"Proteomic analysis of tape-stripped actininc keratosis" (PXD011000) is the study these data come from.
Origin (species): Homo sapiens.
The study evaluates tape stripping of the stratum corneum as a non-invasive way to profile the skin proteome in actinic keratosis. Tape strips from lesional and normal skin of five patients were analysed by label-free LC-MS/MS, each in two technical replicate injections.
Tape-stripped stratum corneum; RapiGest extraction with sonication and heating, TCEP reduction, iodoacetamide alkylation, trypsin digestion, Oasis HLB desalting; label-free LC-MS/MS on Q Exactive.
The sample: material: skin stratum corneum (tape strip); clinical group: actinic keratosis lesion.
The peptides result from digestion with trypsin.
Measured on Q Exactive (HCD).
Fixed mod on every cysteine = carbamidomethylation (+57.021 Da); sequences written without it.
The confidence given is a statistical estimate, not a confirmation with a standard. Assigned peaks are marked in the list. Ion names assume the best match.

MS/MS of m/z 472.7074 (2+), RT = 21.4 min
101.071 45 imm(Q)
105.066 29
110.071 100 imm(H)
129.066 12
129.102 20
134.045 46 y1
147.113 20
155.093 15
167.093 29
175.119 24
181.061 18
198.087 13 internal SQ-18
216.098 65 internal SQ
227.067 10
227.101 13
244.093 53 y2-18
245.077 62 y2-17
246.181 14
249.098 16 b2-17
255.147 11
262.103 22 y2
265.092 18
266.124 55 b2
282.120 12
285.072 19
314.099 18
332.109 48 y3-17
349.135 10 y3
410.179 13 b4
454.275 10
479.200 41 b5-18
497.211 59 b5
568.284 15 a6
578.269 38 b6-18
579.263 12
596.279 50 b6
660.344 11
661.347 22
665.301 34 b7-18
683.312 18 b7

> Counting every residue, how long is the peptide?
9 amino acid residues.

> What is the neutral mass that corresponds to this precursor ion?
943.400 Da, calculated as (m/z − 1.00728) × 2.

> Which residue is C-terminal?
D, aspartate.

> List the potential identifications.
HQGSSVSQD (prob. 99%)

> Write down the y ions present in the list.
y1, y2 and y3.

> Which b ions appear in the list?
b2, b4, b5, b6 and b7.